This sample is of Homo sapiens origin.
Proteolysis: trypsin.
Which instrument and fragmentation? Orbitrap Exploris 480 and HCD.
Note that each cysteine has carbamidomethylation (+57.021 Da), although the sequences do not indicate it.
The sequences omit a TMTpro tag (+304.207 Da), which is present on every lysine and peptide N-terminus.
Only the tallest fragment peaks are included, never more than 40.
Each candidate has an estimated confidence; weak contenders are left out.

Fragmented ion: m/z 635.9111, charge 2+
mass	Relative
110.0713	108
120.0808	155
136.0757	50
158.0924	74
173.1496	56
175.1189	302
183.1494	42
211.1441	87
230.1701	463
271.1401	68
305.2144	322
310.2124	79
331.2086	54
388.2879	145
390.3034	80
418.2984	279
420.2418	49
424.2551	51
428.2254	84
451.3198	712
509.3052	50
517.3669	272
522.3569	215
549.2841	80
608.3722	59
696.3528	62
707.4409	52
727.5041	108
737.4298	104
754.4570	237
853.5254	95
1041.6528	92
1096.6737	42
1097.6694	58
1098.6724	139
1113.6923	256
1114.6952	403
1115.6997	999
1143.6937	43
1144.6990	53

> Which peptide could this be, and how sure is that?
LVPLVNGVR (confident)

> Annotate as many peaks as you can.
158.0924 is y_1-NH3, 175.1189 is y_1, 271.1401 is int. VNG, 305.2144 is intact tag, 310.2124 is int. VPL, 331.2086 is y_3, 390.3034 is a_1, 418.2984 is b_1, 424.2551 is int. PLVN, 428.2254 is y_4-NH3, 517.3669 is b_2, 727.5041 is b_4, 737.4298 is y_7-NH3, 754.4570 is y_7, 853.5254 is y_8

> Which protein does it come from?
Monofunctional C1-tetrahydrofolate synthase, mitochondrial (MTHFD1L, Q6UB35), residues 522 to 530.

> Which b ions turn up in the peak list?
b1, b2 and b4.

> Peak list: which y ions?
y1, y3, y7 and y8.